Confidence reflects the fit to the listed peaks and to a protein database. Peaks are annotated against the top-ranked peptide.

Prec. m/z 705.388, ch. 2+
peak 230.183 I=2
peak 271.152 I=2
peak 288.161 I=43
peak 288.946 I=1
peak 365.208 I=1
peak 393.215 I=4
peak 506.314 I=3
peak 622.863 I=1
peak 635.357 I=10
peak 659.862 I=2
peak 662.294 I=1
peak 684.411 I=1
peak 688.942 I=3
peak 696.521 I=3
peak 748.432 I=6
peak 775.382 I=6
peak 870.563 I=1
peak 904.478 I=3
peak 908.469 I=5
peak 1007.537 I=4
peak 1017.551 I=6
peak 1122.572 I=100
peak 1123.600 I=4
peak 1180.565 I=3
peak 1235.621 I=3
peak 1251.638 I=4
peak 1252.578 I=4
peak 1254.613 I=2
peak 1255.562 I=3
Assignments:
| m/z | ion |
|---|---|
| 506.314 | b2 |
| 635.357 | b3 |
| 748.432 | b4 |
| 775.382 | y6 |
| 904.478 | y7 |
| 908.469 | b5 |
| 1007.537 | b6 |
| 1017.551 | y8 |
| 1122.572 | b7 |
| 1235.621 | b8 |
Interpretation: [TMT6plex]-YLELC[Carbamidomethyl]VDLR, probability 0.99
Molecular formula: C60[13C]4H105N14[15N]O18S | Share of listed intensity explained: 63% | Source protein: Eukaryotic translation initiation factor 3 subunit A (EIF3A, Q14152) | Taxon: Homo sapiens | Residues whose order the peaks leave open: none

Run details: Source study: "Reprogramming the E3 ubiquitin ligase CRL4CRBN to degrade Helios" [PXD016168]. Biological source: Homo sapiens. Digestion enzyme: trypsin. Instrument: Orbitrap Fusion Lumos; fragmentation: CID.